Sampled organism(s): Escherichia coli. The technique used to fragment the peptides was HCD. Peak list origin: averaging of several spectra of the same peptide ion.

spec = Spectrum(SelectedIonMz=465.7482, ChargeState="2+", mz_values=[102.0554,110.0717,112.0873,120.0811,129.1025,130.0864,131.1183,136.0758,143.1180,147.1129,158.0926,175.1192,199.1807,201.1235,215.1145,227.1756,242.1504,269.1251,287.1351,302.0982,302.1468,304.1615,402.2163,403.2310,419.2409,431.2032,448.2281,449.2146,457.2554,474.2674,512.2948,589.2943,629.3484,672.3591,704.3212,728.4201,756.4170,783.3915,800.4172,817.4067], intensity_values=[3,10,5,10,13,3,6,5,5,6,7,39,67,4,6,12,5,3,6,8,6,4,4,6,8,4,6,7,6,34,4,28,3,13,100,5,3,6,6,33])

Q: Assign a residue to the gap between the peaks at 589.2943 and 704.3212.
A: The gap equals 115.0269 and corresponds to aspartate (D), which has a residue mass of 115.0269.

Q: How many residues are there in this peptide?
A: 8 residues long.

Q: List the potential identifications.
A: LLDDAVER
Match probability: 99%

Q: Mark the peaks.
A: {"imm(E)": 102.06, "imm(R-NH3)": 112.09, "y1-NH3": 158.09, "y1": 175.12, "a2": 199.18, "b2": 227.18, "y2-NH3": 287.14, "internal DDA": 302.10, "y2": 304.16, "y3": 403.23, "y4": 474.27, "y5": 589.29, "y6": 704.32, "y7": 817.41}

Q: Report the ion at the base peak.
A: The ion y6 gives the peak at m/z 704.3212; it corresponds to the last 6 residues (DDAVER), charge 1+.

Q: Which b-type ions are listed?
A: b2.